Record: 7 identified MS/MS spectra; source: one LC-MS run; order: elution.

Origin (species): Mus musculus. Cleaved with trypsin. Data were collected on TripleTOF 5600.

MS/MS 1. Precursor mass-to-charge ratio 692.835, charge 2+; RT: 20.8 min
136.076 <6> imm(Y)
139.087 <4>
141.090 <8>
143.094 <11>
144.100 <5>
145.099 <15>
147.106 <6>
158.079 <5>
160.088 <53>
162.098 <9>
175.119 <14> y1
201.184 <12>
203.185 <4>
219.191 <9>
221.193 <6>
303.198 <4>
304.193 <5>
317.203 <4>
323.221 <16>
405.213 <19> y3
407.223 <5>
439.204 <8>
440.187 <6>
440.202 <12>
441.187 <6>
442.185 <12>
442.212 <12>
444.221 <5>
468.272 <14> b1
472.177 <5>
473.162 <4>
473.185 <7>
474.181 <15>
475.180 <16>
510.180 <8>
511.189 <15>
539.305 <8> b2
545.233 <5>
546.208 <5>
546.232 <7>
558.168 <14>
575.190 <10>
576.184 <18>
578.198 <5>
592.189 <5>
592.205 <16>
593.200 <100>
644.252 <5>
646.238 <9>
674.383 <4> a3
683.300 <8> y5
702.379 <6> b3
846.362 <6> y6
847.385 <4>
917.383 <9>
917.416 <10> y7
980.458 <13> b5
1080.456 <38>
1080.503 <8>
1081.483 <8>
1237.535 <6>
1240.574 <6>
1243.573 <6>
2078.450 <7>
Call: [+304.2054]-YAYYDTER
Certainty: 99%
Source protein: Eukaryotic translation initiation factor 3 subunit F (Eif3f, Q9DCH4) | Order not fixed by the main ion series: Y4-D5, T6-E7

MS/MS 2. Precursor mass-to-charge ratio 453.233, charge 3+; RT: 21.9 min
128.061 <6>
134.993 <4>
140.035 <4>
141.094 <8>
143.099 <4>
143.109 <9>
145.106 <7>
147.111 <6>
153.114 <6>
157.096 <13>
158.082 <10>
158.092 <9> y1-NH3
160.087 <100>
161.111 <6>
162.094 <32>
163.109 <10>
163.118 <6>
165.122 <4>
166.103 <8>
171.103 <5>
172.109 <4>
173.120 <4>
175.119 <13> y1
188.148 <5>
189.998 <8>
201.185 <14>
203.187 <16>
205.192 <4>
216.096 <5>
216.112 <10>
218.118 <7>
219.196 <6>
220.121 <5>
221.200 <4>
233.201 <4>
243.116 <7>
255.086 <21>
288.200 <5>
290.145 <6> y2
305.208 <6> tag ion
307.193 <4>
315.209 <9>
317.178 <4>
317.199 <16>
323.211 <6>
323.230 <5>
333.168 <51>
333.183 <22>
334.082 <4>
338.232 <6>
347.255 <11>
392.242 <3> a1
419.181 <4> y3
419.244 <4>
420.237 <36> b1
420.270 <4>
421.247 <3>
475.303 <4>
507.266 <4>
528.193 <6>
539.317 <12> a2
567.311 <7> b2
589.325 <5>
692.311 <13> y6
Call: [+304.2054]-DFVTTAEDR
Certainty: 99%
Source protein: Phospholipase A-2-activating protein (Plaa, P27612) | Order not fixed by the main ion series: T4-A6

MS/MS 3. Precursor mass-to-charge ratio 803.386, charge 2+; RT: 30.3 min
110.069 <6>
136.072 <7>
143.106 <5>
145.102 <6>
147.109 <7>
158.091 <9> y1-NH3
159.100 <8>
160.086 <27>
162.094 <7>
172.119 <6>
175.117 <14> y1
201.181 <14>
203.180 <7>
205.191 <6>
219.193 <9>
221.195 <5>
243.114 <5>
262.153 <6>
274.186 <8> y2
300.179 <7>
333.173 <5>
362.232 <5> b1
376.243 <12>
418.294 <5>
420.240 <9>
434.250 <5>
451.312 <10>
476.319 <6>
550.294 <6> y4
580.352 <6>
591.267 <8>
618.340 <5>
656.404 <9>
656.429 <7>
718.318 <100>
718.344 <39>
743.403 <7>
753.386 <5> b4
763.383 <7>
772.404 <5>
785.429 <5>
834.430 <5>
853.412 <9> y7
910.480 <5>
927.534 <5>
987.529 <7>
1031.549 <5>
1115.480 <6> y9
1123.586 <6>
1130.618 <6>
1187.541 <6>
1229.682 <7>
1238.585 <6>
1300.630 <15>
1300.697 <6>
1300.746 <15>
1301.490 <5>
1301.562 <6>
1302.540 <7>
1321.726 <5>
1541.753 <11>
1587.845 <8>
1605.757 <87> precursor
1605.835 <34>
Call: [+304.2054]-GEFDSSEFEVR
Certainty: 90%
Source protein: Sorting nexin-7 (Snx7, Q9CY18) | Order not fixed by the main ion series: F3-D4, S5-E7, F8-E9

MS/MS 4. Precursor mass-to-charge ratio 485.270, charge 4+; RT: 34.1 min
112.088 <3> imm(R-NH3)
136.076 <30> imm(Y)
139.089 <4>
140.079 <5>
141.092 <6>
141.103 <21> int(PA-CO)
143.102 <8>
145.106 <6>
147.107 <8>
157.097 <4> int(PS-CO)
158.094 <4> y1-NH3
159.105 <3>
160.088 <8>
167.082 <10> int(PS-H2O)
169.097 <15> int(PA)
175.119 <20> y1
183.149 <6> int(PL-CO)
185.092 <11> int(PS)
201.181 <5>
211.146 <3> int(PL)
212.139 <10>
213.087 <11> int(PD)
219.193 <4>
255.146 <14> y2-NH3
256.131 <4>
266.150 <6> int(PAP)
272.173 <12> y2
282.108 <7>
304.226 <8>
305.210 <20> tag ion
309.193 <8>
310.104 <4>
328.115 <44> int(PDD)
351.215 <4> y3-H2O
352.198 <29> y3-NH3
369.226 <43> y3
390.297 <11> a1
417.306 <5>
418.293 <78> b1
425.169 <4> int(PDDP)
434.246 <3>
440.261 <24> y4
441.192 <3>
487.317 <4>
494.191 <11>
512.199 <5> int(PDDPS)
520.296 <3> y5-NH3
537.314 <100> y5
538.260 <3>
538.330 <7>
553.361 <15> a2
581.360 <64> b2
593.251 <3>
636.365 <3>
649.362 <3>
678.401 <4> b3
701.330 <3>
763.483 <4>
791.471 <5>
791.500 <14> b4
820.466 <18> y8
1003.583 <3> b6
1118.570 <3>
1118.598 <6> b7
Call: [+304.2054]-IYPLPDDPSVPAPPR
Certainty: 99%
Source protein: Myoferlin (Myof, Q69ZN7) | Order not fixed by the main ion series: P5-D6, P8-V10

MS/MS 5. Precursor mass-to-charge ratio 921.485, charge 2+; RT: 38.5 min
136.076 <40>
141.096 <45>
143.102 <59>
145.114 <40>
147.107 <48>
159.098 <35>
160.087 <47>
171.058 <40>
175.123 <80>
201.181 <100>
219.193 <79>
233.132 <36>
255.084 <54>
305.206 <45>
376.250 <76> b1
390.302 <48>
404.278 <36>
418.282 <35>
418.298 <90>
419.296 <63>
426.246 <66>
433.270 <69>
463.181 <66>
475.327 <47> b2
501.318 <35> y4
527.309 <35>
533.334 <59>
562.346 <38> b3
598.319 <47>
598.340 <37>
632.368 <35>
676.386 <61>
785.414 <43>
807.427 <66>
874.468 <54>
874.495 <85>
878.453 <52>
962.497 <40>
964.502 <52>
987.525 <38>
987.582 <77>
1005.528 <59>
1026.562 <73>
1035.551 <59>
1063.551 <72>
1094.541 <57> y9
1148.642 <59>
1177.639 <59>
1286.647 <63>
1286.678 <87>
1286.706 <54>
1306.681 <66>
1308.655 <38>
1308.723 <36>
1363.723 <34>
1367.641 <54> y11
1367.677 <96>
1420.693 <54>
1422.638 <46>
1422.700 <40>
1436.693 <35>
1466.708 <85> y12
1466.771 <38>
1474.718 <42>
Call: [+304.2054]-AVSWTFSEENVIR
Certainty: 90%
Source protein: Thioredoxin-related transmembrane protein 2 (Tmx2, Q9D710) | Order not fixed by the main ion series: T5-E9, N10-R13

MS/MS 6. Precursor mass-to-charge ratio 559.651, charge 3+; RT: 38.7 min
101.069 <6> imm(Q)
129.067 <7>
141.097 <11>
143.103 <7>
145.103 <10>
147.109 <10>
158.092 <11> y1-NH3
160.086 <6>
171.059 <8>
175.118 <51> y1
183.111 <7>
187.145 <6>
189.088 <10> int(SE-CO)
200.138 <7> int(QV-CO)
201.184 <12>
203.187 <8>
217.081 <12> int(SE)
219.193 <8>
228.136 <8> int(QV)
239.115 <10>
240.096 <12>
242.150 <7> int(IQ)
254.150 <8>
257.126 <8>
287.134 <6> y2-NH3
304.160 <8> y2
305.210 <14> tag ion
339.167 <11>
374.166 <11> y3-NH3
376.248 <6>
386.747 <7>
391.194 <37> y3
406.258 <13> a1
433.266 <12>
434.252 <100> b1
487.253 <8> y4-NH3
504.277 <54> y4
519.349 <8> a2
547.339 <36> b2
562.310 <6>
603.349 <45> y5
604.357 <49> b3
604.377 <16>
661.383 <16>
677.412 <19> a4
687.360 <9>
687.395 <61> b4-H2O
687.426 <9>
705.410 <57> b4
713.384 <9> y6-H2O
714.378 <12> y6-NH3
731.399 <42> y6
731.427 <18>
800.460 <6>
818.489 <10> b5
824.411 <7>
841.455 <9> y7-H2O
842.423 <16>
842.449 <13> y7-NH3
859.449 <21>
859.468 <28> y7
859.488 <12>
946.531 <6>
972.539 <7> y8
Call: [+304.2054]-ELGTIQQVISER
Certainty: 99%
Source protein: Collagen alpha-3(VI) chain (Col6a3, E9PWQ3) | Order not fixed by the main ion series: none

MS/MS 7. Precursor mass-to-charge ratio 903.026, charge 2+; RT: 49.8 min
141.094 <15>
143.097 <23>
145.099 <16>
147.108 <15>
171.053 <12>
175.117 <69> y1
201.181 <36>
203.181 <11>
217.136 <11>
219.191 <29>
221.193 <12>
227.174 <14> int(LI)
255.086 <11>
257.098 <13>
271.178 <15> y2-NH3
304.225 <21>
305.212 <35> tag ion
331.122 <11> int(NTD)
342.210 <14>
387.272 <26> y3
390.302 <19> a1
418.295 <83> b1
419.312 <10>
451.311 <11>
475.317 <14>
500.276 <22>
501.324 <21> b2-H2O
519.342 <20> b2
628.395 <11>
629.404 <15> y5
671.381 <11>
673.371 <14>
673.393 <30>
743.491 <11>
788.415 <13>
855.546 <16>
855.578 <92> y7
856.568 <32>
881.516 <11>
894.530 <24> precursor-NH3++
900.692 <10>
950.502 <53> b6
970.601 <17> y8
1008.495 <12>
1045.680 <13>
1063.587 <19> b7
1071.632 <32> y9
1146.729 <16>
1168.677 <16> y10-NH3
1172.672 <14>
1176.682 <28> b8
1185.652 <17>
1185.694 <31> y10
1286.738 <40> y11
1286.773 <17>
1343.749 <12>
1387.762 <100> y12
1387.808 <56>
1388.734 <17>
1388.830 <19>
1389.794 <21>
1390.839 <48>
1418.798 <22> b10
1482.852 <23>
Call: [+304.2054]-LTTNTDLILEVLR
Certainty: 90%
Source protein: La-related protein 4 (Larp4, Q8BWW4) | Order not fixed by the main ion series: L9-E10, V11-L12